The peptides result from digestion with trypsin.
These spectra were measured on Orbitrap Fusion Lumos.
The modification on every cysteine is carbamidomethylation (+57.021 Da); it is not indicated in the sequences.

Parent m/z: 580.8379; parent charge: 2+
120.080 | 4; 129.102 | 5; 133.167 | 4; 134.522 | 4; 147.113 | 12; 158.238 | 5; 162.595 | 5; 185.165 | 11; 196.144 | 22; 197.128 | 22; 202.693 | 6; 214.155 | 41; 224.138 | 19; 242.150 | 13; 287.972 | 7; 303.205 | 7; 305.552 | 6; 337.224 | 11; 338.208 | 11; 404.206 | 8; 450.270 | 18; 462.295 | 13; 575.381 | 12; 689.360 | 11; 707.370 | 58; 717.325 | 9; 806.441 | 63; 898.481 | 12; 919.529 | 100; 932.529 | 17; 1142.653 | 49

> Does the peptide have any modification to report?
Modifications to report: none.

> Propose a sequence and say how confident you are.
{"QIIVEQFGVK": "99%"}

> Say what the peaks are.
immonium F (120.080) | y1-H2O (129.102) | y1 (147.113) | a2 (214.155) | b2-H2O (224.138) | b2 (242.150) | y3 (303.205) | b3-H2O (337.224) | b3-NH3 (338.208) | y4 (450.270) | y6-H2O (689.360) | y6 (707.370) | y7 (806.441) | y8 (919.529)

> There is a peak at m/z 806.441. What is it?
m/z 806.441 is identified as y7, representing the last 7 residues (VEQFGVK), charge 1+.

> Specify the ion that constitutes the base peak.
That's y8 at m/z 919.529, in other words the last 8 residues (IVEQFGVK), charge 1+.

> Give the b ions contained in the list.
b2.

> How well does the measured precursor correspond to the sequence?
Compared with the calculated m/z (580.8373), the error amounts to +1.0 ppm.